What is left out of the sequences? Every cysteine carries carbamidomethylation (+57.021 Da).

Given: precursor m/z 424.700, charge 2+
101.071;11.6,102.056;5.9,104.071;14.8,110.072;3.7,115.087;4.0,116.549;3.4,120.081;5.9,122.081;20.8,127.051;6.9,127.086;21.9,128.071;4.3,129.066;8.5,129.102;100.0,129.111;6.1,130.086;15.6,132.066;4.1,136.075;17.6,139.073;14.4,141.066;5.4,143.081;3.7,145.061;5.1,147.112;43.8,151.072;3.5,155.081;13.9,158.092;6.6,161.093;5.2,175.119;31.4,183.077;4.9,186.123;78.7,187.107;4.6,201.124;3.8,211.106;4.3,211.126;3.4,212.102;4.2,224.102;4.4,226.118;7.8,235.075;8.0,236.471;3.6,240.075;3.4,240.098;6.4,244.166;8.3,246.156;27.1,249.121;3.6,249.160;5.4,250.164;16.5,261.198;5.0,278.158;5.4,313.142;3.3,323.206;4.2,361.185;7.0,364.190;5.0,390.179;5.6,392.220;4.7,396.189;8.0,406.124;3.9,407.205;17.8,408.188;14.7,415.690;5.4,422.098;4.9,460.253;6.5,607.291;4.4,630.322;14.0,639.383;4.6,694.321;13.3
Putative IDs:
  GPSM[Oxidation]VDAR: 99%
Modifications: oxidation on M4
Formula: C33H57N11O13S
Calculated monoisotopic mass: 847.3858 Da
Cleavages seen: 7 of 7
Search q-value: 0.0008
Source protein: glucan endo-1,3-beta-D-glucosidase (AXG93_1112s1360, A0A176WAE4)
Protein positions: 276-283
Taxon: Marchantia polymorpha
Measured neutral mass: 847.385 Da
Peaks accounted for:
y1 175.12
y2 246.16
a2 127.09
y6-CH4SO 630.32
b2 155.08
y6 694.32
y7++ 396.19
y3 361.19
y1-NH3 158.09
y4 460.25
parent-H2O++ 415.69
y7-CH4SO++ 364.19
b3-H2O 224.10
y5 607.29

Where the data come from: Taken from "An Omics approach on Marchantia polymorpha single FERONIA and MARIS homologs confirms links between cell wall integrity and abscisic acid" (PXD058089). Sample organism: Marchantia polymorpha. Experimental condition: run type: fraction series; material: thallus with rhizoids; pooled conditions: Tak-1, Tak-2, Mpfer-1, Mpmri-1; extract: strong cation exchange fractionation; fraction: SCX fraction 6. The protein sample was treated with trypsin for digestion. Instrument: Q Exactive Plus (fragmentation by HCD).